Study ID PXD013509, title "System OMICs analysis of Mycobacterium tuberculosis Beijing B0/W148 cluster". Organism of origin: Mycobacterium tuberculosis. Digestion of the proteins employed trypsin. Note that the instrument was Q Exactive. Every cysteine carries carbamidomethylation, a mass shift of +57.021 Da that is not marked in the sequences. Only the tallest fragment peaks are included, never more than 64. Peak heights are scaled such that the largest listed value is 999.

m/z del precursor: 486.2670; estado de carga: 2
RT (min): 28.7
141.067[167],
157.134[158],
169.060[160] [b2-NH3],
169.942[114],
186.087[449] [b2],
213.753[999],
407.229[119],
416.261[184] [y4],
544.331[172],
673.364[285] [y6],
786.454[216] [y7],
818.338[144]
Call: ANLEQAGLR (0.90)
Molecular formula: C40H70N14O14 | Share of listed intensity explained: 41% | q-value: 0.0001 | Order not fixed by the main ion series: A1-N2, E4-Q5, A6-R9